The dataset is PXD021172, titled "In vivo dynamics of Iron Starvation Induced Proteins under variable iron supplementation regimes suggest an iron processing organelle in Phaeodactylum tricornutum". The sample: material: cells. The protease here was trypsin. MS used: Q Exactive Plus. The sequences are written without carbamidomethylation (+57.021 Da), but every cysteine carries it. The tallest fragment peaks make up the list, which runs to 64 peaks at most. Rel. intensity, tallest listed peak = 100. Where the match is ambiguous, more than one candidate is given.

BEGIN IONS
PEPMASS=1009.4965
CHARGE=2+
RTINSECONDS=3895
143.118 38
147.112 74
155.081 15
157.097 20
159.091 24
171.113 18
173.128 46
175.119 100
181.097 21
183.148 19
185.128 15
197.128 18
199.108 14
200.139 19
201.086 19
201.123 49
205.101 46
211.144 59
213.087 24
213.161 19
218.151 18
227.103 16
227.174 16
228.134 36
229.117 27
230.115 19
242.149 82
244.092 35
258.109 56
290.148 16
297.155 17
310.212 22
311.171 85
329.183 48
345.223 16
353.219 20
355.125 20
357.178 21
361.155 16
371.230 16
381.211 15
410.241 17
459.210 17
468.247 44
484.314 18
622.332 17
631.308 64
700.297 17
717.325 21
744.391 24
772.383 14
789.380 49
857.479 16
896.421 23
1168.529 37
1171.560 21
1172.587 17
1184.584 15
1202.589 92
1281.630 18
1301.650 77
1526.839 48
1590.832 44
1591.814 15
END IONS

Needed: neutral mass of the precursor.
Applying (m/z − 1.00728) × 2 yields 2016.978 Da.

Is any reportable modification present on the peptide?
No, none.

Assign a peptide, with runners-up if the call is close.
TMQENLVDTELIYSYAK
Reliability: 0.98

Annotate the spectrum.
[(1202.589, "y10"), (1301.650, "y11"), (147.112, "y1"), (631.308, "y5"), (201.123, "y2-NH3"), (205.101, "a2"), (468.247, "y4"), (744.391, "y6"), (717.325, "b6"), (357.178, "int ENL"), (200.139, "y2-H2O"), (218.151, "y2"), (700.297, "b6-NH3"), (459.210, "int DTEL"), (857.479, "y7"), (361.155, "b3"), (381.211, "y3"), (1184.584, "y10-H2O")]

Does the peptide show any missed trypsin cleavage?
Missed cleavages: none.

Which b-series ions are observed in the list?
b3 and b6.

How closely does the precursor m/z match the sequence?
Referenced to the computed m/z of 1009.4930, the error is +3.5 ppm.

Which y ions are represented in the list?
y1, y2, y3, y4, y5, y6, y7, y10 and y11.